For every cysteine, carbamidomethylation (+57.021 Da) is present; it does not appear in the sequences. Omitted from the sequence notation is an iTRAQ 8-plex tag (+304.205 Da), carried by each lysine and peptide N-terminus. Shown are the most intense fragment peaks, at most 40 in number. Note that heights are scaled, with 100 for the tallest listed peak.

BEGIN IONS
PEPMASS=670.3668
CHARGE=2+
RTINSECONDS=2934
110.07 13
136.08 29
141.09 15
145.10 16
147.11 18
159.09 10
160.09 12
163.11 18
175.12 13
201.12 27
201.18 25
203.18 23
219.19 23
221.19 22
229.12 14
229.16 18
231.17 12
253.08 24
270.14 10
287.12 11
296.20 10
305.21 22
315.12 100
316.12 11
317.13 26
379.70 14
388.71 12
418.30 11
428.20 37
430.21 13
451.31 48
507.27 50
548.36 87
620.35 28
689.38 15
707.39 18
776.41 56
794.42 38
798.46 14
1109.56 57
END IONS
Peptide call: SDISSISDIV - 99%
PTMs: only the fixed ones
Elemental formula: C50[13C]7H98N13[15N]O22
Precursor mass error: +0.4 ppm
Share of listed intensity explained: 27%
Bonds covered: 5 of 9
Order not shown by the fragments: S1-D2, I6-D8, I9-V10
Peak labels: b8 (1109.56), b5-H2O (776.41), b2 (507.27), b5 (794.42), b3 (620.35), b4 (707.39), b4-H2O (689.38), y2 (231.17)

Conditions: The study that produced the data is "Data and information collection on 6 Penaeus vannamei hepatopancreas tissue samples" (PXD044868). In terms of species, the sample is from Penaeus vannamei. Cleaved with trypsin. The data come from Q Exactive HF.